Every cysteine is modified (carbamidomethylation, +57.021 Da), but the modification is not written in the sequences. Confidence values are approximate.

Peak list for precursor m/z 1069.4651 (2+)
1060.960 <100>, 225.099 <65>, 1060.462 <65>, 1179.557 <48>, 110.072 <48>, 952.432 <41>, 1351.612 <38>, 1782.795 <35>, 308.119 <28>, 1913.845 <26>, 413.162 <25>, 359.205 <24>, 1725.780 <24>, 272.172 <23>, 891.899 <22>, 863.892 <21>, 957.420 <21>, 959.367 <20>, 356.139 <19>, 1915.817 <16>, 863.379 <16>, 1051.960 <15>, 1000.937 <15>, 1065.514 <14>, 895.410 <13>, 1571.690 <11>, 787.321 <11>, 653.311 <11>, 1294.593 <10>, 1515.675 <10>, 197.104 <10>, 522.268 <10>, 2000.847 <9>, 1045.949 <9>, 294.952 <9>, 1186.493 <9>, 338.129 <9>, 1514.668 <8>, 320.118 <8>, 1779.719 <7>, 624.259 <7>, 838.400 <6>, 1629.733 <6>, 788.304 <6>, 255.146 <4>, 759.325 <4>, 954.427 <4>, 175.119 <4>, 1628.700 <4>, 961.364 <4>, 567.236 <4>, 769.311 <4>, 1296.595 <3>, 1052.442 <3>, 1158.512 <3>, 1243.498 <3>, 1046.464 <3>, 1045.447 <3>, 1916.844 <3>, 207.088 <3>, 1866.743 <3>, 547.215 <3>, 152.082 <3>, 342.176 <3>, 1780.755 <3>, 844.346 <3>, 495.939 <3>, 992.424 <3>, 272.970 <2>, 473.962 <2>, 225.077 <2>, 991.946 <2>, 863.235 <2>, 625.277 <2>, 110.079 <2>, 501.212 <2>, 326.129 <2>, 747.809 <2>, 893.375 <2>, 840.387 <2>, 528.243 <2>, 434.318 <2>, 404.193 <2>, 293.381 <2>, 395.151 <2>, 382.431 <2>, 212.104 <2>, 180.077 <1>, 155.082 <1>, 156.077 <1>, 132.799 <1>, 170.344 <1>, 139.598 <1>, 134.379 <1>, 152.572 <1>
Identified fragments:
m/z 1060.960: precursor-NH3++
m/z 225.099: b2+
m/z 1060.462: precursor-H2O++
m/z 1179.557: y11+
m/z 110.072: H immonium
m/z 952.432: y9+
m/z 1351.612: y13+
m/z 1782.795: y18+
m/z 1913.845: y19+
m/z 413.162: b4+
m/z 359.205: y3+
m/z 1725.780: y17+
m/z 272.172: y2+
m/z 891.899: y18++
m/z 957.420: y19++
m/z 959.367: b10+
m/z 356.139: b3+
m/z 863.379: y17++
m/z 1000.937: y20++
m/z 1065.514: y10+
m/z 895.410: y8+
m/z 1571.690: y15+
m/z 787.321: b8+
m/z 653.311: y5+
m/z 1294.593: y12+
m/z 1515.675: y14+ iso1
m/z 197.104: a2+
m/z 522.268: y4+
m/z 2000.847: y20+
m/z 1186.493: b12+
m/z 338.129: b3-H2O+
m/z 1514.668: y14+
m/z 1779.719: b18+
m/z 624.259: b7+
m/z 838.400: y7+
m/z 255.146: y2-NH3+
m/z 759.325: a8+
m/z 175.119: y1+
m/z 1628.700: y16+
m/z 567.236: b6+
m/z 769.311: b8-H2O+
m/z 207.088: b2-H2O+
m/z 1866.743: b19+
m/z 547.215: internal PGGYGD
m/z 342.176: y3-NH3+
m/z 844.346: b9+
m/z 992.424: y20-NH3++
m/z 991.946: y20-H2O++
m/z 395.151: b4-H2O+
m/z 212.104: internal GPG
m/z 155.082: internal GP
Proposed peptide: HSMGPGGYGDNLGGGQMYSPR 0.99
PTMs: none
Theoretical neutral mass: 2136.9106 Da
Mass error: +2.4 ppm
Intensity explained: 82%
From protein: Pre-B-cell leukemia transcription factor 2 (PBX2, P40425)
Protein positions: 377-397

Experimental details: Taxonomy: Homo sapiens. Enzyme: trypsin. Fragmentation = HCD.